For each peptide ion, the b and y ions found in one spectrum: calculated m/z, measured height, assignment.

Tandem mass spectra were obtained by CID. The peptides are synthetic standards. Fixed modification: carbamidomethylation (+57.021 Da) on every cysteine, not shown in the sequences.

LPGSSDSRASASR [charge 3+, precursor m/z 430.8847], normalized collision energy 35
(167.098 1) y_3^2,
(175.119 1) y_1,
(210.614 1) y_4^2,
(211.144 5) b_2,
(262.151 1) y_2,
(268.166 1) b_3,
(324.183 1) y_6^2,
(333.188 1) y_3,
(355.198 1) b_4,
(367.699 100) y_7^2,
(400.698 2) b_8^2,
(425.212 29) y_8^2,
(442.230 1) b_5,
(468.728 5) y_9^2,
(479.733 1) b_10^2,
(491.257 1) y_5,
(512.244 4) y_10^2,
(540.755 86) y_11^2,
(557.257 27) b_6,
(589.281 68) y_12^2,
(734.390 1) y_7,
(800.390 1) b_8

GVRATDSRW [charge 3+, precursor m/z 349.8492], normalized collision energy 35
(157.097 14) b_2,
(157.103 14) b_3^2,
(192.621 1) b_4^2,
(205.097 7) y_1,
(224.619 7) y_3^2,
(243.145 44) b_5^2,
(282.132 16) y_4^2,
(300.659 33) b_6^2,
(313.198 7) b_3,
(332.656 6) y_5^2,
(344.175 89) b_7^2,
(361.198 8) y_2,
(368.175 1) y_6^2,
(384.235 7) b_4,
(422.225 12) b_8^2,
(446.225 100) y_7^2,
(448.230 49) y_3,
(485.283 13) b_5,
(495.759 2) y_8^2,
(563.257 43) y_4,
(600.310 4) b_6,
(664.305 1) y_5,
(735.342 1) y_6

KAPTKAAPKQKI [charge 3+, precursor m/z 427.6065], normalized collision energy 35
(200.139 5) b_2,
(260.197 2) y_2,
(297.192 1) b_3,
(307.205 11) y_5^2,
(334.708 9) b_7^2,
(388.255 6) y_3,
(398.240 7) b_4,
(442.290 1) y_8^2,
(447.282 1) b_9^2,
(492.814 2) y_9^2,
(526.335 3) b_5,
(541.340 100) y_10^2,
(575.359 10) b_11^2,
(576.859 38) y_11^2,
(597.372 1) b_6,
(613.403 6) y_5,
(668.409 2) b_7,
(684.440 1) y_6,
(755.477 1) y_7,
(765.462 2) b_8,
(883.572 1) y_8,
(984.620 1) y_9

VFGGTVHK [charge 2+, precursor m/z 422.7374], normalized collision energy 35
(147.113 1) y_1,
(247.144 21) b_2,
(284.172 1) y_2,
(299.669 3) y_6^2,
(304.166 2) b_3,
(349.685 1) b_7^2,
(361.187 1) b_4,
(373.203 24) y_7^2,
(383.240 1) y_3,
(462.235 1) b_5,
(484.288 1) y_4,
(541.309 3) y_5,
(561.303 1) b_6,
(598.331 100) y_6,
(698.362 6) b_7,
(745.399 10) y_7

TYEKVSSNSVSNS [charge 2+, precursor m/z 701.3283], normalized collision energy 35
(220.093 5) y_2,
(265.118 14) b_2,
(307.125 23) y_3,
(394.161 12) b_3,
(398.198 1) b_7^2,
(406.193 7) y_4,
(455.219 2) b_8^2,
(493.225 17) y_5,
(498.735 3) b_9^2,
(522.256 19) b_4,
(548.269 16) b_10^2,
(569.273 14) y_11^2,
(591.786 9) b_11^2,
(607.268 14) y_6,
(621.324 47) b_5,
(648.807 71) b_12^2,
(650.804 5) y_12^2,
(694.300 8) y_7,
(708.356 18) b_6,
(781.332 32) y_8,
(795.388 17) b_7,
(880.401 17) y_9,
(909.431 30) b_8,
(996.463 14) b_9,
(1008.496 14) y_10,
(1095.532 100) b_10,
(1137.538 25) y_11,
(1182.564 32) b_11,
(1296.607 1) b_12

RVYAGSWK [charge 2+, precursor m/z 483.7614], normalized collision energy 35
(147.113 12) y_1,
(239.126 1) y_4^2,
(256.177 3) b_2,
(274.153 2) b_5^2,
(333.192 18) y_2,
(356.177 1) y_6^2,
(405.711 1) y_7^2,
(410.709 1) b_7^2,
(419.240 8) b_3,
(420.224 7) y_3,
(477.246 4) y_4,
(490.277 8) b_4,
(547.299 19) b_5,
(548.283 11) y_5,
(634.331 76) b_6,
(711.346 7) y_6,
(810.414 8) y_7,
(820.410 100) b_7

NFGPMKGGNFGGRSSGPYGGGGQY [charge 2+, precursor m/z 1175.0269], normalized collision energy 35
(367.161 1) y_3,
(424.183 1) y_4,
(481.204 1) y_5,
(538.226 5) y_6,
(547.233 1) b_5,
(675.328 6) b_6,
(701.289 1) y_7,
(732.350 6) b_7,
(747.849 1) b_15^2,
(789.371 6) b_8,
(798.342 10) y_8,
(809.356 1) y_17^2,
(855.363 12) y_9,
(901.914 16) y_19^2,
(903.414 8) b_9,
(906.418 7) b_18^2,
(942.395 9) y_10,
(963.439 8) b_20^2,
(967.434 3) y_20^2,
(991.950 5) b_21^2,
(1015.961 48) y_21^2,
(1020.461 9) b_22^2,
(1029.427 10) y_11,
(1044.471 100) y_22^2,
(1050.483 7) b_10,
(1084.490 46) b_23^2,
(1107.504 2) b_11,
(1118.005 12) y_23^2,
(1185.528 2) y_12,
(1242.550 9) y_13,
(1299.571 25) y_14,
(1320.627 8) b_13,
(1407.659 4) b_14,
(1446.640 12) y_15,
(1494.691 10) b_15,
(1551.712 9) b_16,
(1560.683 6) y_16,
(1617.704 14) y_17,
(1648.765 2) b_17,
(1674.725 68) y_18,
(1802.820 6) y_19,
(1811.828 5) b_18,
(1868.850 1) b_19,
(1933.861 1) y_20

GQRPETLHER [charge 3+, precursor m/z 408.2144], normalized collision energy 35
(175.119 17) y_1,
(186.087 4) b_2,
(220.124 1) b_4^2,
(221.114 48) y_3^2,
(277.656 13) y_4^2,
(284.646 6) b_5^2,
(304.162 30) y_2,
(328.180 23) y_5^2,
(335.169 10) b_6^2,
(342.188 9) b_3,
(391.711 18) b_7^2,
(392.701 18) y_6^2,
(439.241 2) b_4,
(441.220 100) y_3,
(441.227 100) y_7^2,
(460.241 18) b_8^2,
(519.278 18) y_8^2,
(524.762 16) b_9^2,
(554.305 16) y_4,
(568.284 22) b_5,
(583.307 2) y_9^2,
(655.352 7) y_5,
(669.331 25) b_6,
(782.416 14) b_7,
(784.395 1) y_6,
(881.448 1) y_7,
(919.474 1) b_8

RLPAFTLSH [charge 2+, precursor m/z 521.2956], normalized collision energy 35
(156.077 26) y_1,
(243.109 30) y_2,
(270.192 5) b_2,
(293.179 1) b_5^2,
(338.177 1) y_6^2,
(343.703 2) b_6^2,
(356.193 7) y_3,
(367.245 1) b_3,
(386.703 1) y_7^2,
(400.245 1) b_7^2,
(438.282 5) b_4,
(443.761 6) b_8^2,
(457.241 10) y_4,
(585.351 17) b_5,
(604.309 3) y_5,
(675.346 1) y_6,
(686.398 19) b_6,
(772.399 15) y_7,
(799.482 68) b_7,
(885.483 4) y_8,
(886.515 100) b_8

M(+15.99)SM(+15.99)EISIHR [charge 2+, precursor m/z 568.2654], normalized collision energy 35
(175.119 16) y_1,
(235.075 11) b_2,
(312.178 95) y_2,
(313.193 13) y_5^2,
(377.714 1) y_6^2,
(382.110 11) b_3,
(425.262 37) y_3,
(451.232 22) y_7^2,
(481.210 11) b_8^2,
(494.748 17) y_8^2,
(511.153 30) b_4,
(512.294 100) y_4,
(624.237 20) b_5,
(625.378 57) y_5,
(711.269 12) b_6,
(754.421 28) y_6,
(824.353 21) b_7,
(901.456 15) y_7,
(961.412 24) b_8,
(988.488 6) y_8

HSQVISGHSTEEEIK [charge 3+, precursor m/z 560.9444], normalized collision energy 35
(177.082 1) b_3^2,
(195.123 1) y_3^2,
(225.098 10) b_2,
(260.197 45) y_2,
(283.158 1) b_5^2,
(324.166 1) y_5^2,
(326.674 1) b_6^2,
(353.157 4) b_3,
(355.185 1) b_7^2,
(389.239 6) y_3,
(418.206 1) y_7^2,
(423.714 30) b_8^2,
(452.225 12) b_4,
(467.230 23) b_9^2,
(486.735 17) y_8^2,
(515.246 7) y_9^2,
(517.754 2) b_10^2,
(518.282 10) y_4,
(565.309 4) b_5,
(582.276 13) b_11^2,
(615.304 7) y_11^2,
(646.797 27) b_12^2,
(647.325 27) y_5,
(652.341 3) b_6,
(664.838 9) y_12^2,
(709.363 14) b_7,
(711.318 100) b_13^2,
(728.868 15) y_13^2,
(748.372 21) y_6,
(767.860 18) b_14^2,
(772.384 41) y_14^2,
(835.404 46) y_7,
(846.422 3) b_8,
(933.454 1) b_9,
(972.463 3) y_8,
(1029.485 4) y_9,
(1034.501 1) b_10,
(1116.517 6) y_10,
(1163.544 1) b_11,
(1229.601 3) y_11,
(1292.587 1) b_12,
(1328.669 1) y_12,
(1421.629 1) b_13

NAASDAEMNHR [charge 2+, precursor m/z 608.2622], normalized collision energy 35
(175.119 3) y_1,
(186.087 15) b_2,
(257.124 21) b_3,
(312.178 11) y_2,
(344.156 7) b_4,
(379.174 4) y_6^2,
(426.221 24) y_3,
(459.183 10) b_5,
(480.204 23) y_8^2,
(515.722 100) y_9^2,
(521.206 1) b_10^2,
(530.221 7) b_6,
(551.241 22) y_10^2,
(557.261 39) y_4,
(659.263 5) b_7,
(686.304 35) y_5,
(757.341 51) y_6,
(790.304 5) b_8,
(872.368 38) y_7,
(904.346 2) b_9,
(959.400 87) y_8,
(1030.437 32) y_9,
(1041.405 10) b_10,
(1101.474 1) y_10

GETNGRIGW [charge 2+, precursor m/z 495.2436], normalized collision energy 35
(187.071 16) b_2,
(205.097 26) y_1,
(262.119 28) y_2,
(266.156 1) y_4^2,
(288.119 11) b_3,
(308.146 1) b_6^2,
(351.688 1) y_6^2,
(364.688 1) b_7^2,
(375.203 26) y_3,
(393.199 20) b_8^2,
(402.162 100) b_4,
(402.212 100) y_7^2,
(459.183 3) b_5,
(466.733 5) y_8^2,
(531.304 7) y_4,
(588.325 31) y_5,
(615.284 28) b_6,
(702.368 30) y_6,
(728.369 31) b_7,
(785.390 24) b_8,
(803.416 36) y_7